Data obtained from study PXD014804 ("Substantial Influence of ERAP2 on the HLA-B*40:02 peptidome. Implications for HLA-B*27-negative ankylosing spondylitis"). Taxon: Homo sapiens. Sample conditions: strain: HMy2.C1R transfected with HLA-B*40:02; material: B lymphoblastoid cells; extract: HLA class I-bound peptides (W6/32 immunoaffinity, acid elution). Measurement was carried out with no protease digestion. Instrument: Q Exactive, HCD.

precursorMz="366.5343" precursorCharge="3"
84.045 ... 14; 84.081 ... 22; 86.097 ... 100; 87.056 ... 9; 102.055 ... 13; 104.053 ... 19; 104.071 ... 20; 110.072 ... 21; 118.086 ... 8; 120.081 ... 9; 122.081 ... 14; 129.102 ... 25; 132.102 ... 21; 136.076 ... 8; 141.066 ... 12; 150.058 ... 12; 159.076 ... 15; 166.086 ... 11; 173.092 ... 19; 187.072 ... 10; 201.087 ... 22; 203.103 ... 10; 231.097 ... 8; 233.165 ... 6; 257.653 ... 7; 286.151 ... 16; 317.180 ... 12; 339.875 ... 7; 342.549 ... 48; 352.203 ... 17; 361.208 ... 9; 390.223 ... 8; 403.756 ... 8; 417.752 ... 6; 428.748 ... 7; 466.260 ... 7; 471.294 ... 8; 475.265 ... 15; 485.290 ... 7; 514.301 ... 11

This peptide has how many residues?
The peptide is 9 residues long.

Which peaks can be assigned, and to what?
  84.045 imm. E-H2O
  84.081 imm. K-NH3
  86.097 imm. L/I
  87.056 imm. N
  102.055 imm. E
  104.053 imm. M
  110.072 imm. H
  150.058 y1
  286.151 b2
  352.203 b6-H2O^2+
  361.208 b6^2+
  417.752 b7^2+
  466.260 b8-NH3^2+

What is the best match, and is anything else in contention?
REIGKHINM
Estimated confidence: 98%
Alternatives: none

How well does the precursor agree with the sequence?
Referenced to the computed m/z of 366.5343, the error is -0.1 ppm.

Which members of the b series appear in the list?
b2, b6 and b7.